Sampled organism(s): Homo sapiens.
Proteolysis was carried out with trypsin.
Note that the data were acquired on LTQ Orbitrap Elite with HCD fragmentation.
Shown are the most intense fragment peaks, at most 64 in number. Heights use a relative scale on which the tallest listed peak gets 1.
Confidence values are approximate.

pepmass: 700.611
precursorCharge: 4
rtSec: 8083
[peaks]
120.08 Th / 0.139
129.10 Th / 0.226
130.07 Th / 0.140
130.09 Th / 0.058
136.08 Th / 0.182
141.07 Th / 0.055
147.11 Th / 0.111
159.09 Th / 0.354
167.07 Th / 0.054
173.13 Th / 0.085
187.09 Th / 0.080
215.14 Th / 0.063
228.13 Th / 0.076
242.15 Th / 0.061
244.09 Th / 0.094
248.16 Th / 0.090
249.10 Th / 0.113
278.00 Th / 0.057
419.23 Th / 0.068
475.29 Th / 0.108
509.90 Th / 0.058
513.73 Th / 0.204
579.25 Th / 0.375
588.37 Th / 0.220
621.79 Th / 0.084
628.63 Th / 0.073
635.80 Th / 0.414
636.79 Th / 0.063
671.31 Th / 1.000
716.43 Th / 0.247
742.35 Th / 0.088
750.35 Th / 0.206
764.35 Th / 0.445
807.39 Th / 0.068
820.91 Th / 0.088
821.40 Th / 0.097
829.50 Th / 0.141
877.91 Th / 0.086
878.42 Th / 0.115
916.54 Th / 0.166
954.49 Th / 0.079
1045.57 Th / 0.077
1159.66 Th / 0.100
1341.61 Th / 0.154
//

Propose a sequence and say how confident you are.
TSDNLSRHDMLAWINESLQLNLTK
Probability correct: 99%

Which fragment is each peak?
b12^2 671.31; b13^2 764.35; b11^2 635.80; b10^2 579.25; immonium W 159.09; y6 716.43; y1-H2O 129.10; y5 588.37; b9^2 513.73; y8 916.54; b12 1341.61; y7 829.50; y1 147.11; y4 475.29; internal-NE 244.09; y2 248.16; b14^2 820.91; b15^2 877.91; y9 1045.57; internal-NL 228.13; b16^3 628.63; internal-LT 215.14; internal-LQ 242.15; y1-NH3 130.09; b13^3 509.90

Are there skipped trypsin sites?
The enzyme failed to cut after R7, giving a count of 1.